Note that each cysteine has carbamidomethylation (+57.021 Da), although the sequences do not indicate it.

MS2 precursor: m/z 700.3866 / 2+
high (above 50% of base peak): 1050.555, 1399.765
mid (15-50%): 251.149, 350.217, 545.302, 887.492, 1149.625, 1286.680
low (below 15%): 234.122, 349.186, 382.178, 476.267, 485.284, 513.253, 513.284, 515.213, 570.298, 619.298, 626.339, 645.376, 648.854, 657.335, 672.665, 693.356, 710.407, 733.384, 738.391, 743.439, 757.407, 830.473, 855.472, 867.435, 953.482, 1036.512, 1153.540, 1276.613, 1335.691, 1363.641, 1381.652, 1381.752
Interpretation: LHVYGSVVPVSSR (very strong)
Modifications: none | Molecular formula: C63H102N18O18 | Bond coverage: 8 of 12 | Organism: Mus musculus | Measured neutral mass: 1398.759 Da | Peptide ends: one end was not made by the enzyme | Order not fixed by the main ion series: P9-V10, S11-R13
Explained peaks:
ion	m/z
y3 +SSR	349.186
y5 +PV	545.302
y7 +VV	743.439
y8 +S	830.473
y9 +G	887.492
y10 +Y	1050.555
y11 +V	1149.625
y12 +H	1286.680
b2 +LH	251.149
b3 +V	350.217
b4 +Y	513.284
b5 +G	570.298
b6 +S	657.335
b8 +VV	855.472
b7-18	738.391
a4	485.284
precursor	1399.765

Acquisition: The sample was obtained from Mus musculus. Sample conditions: treatment: proximity-dependent biotinylation of Lima1 interactors; extract: anti-biotin antibody enrichment of biotinylated peptides. enzyme=trypsin. The measurements were made on timsTOF Pro. The peak lists were processed by MaxQuant, which moves fragments of known charge to their 1+ m/z.